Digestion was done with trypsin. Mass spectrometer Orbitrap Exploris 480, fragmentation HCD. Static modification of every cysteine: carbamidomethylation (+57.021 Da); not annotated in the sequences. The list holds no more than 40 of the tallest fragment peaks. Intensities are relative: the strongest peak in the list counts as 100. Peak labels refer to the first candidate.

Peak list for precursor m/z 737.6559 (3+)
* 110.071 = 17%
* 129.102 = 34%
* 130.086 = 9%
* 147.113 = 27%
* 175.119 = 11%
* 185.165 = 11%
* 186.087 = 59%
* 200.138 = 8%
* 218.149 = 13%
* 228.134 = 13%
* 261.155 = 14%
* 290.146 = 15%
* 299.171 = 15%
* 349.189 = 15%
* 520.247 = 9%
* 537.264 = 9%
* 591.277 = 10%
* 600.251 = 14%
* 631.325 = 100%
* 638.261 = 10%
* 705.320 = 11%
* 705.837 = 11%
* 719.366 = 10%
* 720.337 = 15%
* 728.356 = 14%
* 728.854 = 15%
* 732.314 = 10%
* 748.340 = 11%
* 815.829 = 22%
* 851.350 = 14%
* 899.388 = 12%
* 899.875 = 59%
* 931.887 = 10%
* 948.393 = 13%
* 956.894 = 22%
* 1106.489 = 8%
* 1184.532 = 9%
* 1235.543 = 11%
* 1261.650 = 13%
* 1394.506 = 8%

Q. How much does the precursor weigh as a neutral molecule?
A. The calculation (m/z − 1.00728) × 3 returns 2209.946 Da.

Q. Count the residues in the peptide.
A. The peptide is 20 residues long.

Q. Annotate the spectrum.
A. 147.113 -> y1; 218.149 -> y2; 349.189 -> y3; 948.393 -> y8; 1394.506 -> y12; 815.829 -> y14(2+); 851.350 -> y15(2+); 899.875 -> y16(2+); 956.894 -> y17(2+); 638.261 -> y17(3+); 186.087 -> b2; 299.171 -> b3; 931.887 -> b17(2+); 129.102 -> y1-H2O; 130.086 -> y1-NH3; 200.138 -> y2-H2O; 228.134 -> NI internal; 110.071 -> immonium H

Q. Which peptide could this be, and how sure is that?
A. ANINPAHVDSEDHMESN[+0.9840]MAK
Posterior probability: 95%